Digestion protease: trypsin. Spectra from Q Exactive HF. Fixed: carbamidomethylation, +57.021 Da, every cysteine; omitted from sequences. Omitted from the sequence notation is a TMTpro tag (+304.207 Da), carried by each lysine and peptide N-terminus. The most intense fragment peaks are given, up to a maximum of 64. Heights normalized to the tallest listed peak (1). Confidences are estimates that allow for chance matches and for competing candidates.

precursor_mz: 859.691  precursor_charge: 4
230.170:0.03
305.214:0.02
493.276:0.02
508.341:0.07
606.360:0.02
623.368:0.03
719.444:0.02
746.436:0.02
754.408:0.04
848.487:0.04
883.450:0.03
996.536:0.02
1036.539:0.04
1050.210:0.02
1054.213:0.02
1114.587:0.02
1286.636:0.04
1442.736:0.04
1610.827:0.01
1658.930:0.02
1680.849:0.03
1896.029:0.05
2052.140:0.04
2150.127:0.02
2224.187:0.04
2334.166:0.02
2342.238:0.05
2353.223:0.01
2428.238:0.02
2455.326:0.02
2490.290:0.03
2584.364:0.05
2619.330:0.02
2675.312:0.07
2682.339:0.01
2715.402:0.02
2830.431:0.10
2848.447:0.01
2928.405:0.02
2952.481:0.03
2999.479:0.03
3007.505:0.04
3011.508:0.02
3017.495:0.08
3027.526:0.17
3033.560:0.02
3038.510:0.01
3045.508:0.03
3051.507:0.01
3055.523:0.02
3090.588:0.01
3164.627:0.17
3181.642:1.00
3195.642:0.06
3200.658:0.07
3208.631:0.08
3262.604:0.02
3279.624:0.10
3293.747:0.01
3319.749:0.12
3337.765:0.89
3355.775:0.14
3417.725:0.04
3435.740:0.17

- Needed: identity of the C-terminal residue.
  Lysine (K).

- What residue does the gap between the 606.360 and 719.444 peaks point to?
  Subtraction gives 113.084, which matches the residue mass of leucine or isoleucine (L/I) (113.084).

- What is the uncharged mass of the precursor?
  The neutral mass is 3434.735 Da, from (m/z − 1.00728) × 4.

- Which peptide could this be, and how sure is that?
  GMIIEHEGDRPAS[+79.9663]KTEIEMDGK
Confidence: probable
Runners-up: GMIIEHEGDRPASKT[+79.9663]EIEMDGK [unlikely]
The doubt is over which residue is modified.

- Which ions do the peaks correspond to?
  y_2 508.341, y_3 623.368, y_4 754.408, y_5 883.450, y_6 996.536, y_9 1658.930, y_13 2150.127, b_2 493.276, b_3 606.360, b_4 719.444, b_5 848.487, b_7 1114.587, b_9 1286.636, b_10 1442.736, b_12 1610.827, b_18 2682.339, b_20 2928.405, y_12-H3PO4 1896.029, y_13-H3PO4 2052.140, y_15-H3PO4 2224.187, y_16-H3PO4 2353.223, y_17-H3PO4 2490.290, y_18-H3PO4 2619.330, b_16-H3PO4 2342.238, b_17-H3PO4 2455.326, b_18-H3PO4 2584.364, b_19-H3PO4 2715.402, prec 3435.740, whole tag 305.214

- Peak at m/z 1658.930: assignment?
  m/z: 1658.930 | Ion: y_9 | Description: the last 9 residues (KTEIEMDGK), charge 1+

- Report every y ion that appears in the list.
  y2, y3, y4, y5, y6, y9 and y13.